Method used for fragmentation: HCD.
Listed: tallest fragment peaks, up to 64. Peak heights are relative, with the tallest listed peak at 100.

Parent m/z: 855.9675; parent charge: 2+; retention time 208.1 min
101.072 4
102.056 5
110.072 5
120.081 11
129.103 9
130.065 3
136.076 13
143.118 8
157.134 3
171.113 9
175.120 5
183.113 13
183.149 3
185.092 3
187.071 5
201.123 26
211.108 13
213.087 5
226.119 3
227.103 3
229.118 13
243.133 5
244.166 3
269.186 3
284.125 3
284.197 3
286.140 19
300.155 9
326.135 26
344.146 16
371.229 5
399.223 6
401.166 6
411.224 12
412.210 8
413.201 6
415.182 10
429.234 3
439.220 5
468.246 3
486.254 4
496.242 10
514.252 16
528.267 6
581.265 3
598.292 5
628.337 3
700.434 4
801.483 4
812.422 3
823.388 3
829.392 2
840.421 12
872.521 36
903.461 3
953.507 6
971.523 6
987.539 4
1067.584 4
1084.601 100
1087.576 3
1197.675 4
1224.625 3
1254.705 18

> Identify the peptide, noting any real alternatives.
EVDIGIPDATGRLEIL [99%]

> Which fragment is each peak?
* 102.056 = a1
* 143.118 = internal IG-CO
* 171.113 = internal IG
* 185.092 = internal PD-CO
* 187.071 = internal DA
* 201.123 = a2
* 211.108 = b2-H2O
* 213.087 = internal PD
* 229.118 = b2
* 243.133 = internal LE
* 284.125 = internal PDA
* 284.197 = internal IGI
* 286.140 = internal DIG
* 326.135 = b3-H2O
* 344.146 = b3
* 399.223 = internal DIGI
* 439.220 = b4-H2O
* 486.254 = a5
* 496.242 = b5-H2O
* 514.252 = b5
* 598.292 = internal PDATGR
* 700.434 = y6
* 801.483 = y7
* 872.521 = y8
* 987.539 = y9
* 1067.584 = y10-NH3
* 1084.601 = y10
* 1197.675 = y11
* 1224.625 = b12
* 1254.705 = y12

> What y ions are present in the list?
y6, y7, y8, y9, y10, y11 and y12.